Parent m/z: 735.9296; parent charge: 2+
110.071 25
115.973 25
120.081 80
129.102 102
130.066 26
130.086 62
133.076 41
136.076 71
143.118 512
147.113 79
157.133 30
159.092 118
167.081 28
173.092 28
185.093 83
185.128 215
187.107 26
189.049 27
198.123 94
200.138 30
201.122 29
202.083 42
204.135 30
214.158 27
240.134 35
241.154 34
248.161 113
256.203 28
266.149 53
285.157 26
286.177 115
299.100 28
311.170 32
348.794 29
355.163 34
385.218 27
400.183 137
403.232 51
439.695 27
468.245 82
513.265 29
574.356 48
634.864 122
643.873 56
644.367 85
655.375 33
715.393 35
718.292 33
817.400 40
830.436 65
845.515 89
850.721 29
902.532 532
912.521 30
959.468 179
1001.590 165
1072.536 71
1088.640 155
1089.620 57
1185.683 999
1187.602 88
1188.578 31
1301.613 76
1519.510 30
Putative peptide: LATPSVGGTINIVTK [0.99]
Chemical formula: C65H115N17O21
Precursor mass error: -0.5 ppm
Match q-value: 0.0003
Matched peaks: 1185.683 (y12); 902.532 (y9); 185.128 (b2); 1001.590 (y10); 1088.640 (y11); 634.864 (y13-H2O++); 286.177 (b3); 248.161 (y2); 129.102 (y1-H2O); 845.515 (y8); 185.093 (internal PS); 147.113 (y1); 130.086 (y1-NH3); 643.873 (y13++); 574.356 (y5); 157.133 (a2); 201.122 (internal VT); 167.081 (internal PS-H2O); 173.092 (internal AT); 187.107 (internal SV)

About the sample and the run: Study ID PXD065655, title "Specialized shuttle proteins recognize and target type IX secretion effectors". This one is from Flavobacterium johnsoniae. Sample conditions: strain: CJ1827 (streptomycin-resistant derivative of ATCC 17061); material: cell lysate; medium: Casitone Yeast Extract (CYE); extract: anti-GFP co-immunoprecipitation after DSSO cross-linking. Proteins were subjected to digestion with trypsin. The mass spectrometer was Q Exactive Plus. Fragment peaks have been charge-reduced to 1+ wherever their charge could be determined.